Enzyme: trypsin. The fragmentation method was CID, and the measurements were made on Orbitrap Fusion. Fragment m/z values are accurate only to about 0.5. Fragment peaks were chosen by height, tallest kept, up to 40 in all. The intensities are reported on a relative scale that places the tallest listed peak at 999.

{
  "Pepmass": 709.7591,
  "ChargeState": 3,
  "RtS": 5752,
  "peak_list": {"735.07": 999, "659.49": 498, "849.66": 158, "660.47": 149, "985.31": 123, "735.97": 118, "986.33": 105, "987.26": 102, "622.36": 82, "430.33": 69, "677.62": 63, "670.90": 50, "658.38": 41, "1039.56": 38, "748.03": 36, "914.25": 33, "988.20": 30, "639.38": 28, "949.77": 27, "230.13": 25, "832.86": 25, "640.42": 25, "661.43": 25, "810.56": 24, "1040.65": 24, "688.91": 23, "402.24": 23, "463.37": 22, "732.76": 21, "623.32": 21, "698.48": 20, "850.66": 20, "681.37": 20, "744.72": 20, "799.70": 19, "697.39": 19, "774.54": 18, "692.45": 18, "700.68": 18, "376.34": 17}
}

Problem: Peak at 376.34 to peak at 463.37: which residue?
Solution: They sit 87.03 apart, and that matches serine (S) (residue mass 87.03).

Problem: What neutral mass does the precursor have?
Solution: 2126.255 Da, the result of (m/z minus 1.00728) times 3.

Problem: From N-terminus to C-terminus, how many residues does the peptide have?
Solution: 14 residues in total.

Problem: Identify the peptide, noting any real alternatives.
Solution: (+229.16)-AEPLAVGK(+229.16)EDPVSK(+229.16) (99%)

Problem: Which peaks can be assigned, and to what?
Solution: 376.34: y1, 402.24: a2, 430.33: b2, 463.37: y2, 659.49: y4, 660.47: y4+i, 677.62: b9(2+), 735.07: b10(2+), 774.54: y5, 810.56: b6, 849.66: y12(2+), 914.25: y13(2+)

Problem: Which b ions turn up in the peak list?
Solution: b2, b6, b9 and b10.

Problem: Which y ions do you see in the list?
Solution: y1, y2, y4, y5, y12 and y13.